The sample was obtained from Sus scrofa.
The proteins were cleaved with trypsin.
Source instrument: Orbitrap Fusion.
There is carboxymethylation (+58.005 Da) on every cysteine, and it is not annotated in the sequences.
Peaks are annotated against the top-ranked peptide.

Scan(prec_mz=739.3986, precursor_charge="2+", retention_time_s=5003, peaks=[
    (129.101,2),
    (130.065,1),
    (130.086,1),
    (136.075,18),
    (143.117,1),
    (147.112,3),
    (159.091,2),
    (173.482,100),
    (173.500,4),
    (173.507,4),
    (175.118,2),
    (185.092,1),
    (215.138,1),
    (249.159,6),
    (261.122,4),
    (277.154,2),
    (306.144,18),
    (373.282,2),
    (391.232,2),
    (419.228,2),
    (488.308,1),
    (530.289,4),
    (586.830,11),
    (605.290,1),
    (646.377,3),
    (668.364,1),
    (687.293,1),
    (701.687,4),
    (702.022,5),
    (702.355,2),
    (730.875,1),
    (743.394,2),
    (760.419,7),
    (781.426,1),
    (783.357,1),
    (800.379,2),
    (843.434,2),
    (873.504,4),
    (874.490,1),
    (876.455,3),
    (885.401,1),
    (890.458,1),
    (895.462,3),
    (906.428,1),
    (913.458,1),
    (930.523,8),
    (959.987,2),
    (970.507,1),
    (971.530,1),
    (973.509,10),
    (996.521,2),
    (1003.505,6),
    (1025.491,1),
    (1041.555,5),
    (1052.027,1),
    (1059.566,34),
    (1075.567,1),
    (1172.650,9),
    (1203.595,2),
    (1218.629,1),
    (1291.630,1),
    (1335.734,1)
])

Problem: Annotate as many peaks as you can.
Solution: 147.11 (y1+) | 373.28 (y3+) | 488.31 (y4+) | 646.38 (y6+) | 760.42 (y7+) | 873.50 (y8+) | 930.52 (y9+) | 1059.57 (y10+) | 530.29 (y10++) | 1172.65 (y11+) | 586.83 (y11++) | 668.36 (y12++) | 306.14 (b3+) | 419.23 (b4+) | 605.29 (b6+) | 129.10 (y1-H2O+) | 130.09 (y1-NH3+) | 743.39 (y7-NH3+) | 1041.56 (y10-H2O+) | 391.23 (a4+) | 249.16 (internal YL-CO) | 277.15 (internal YL) | 136.08 (imm(Y))

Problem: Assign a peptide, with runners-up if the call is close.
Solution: {"AAYLQ[+0.9840]GLNSADLLK": "99%"}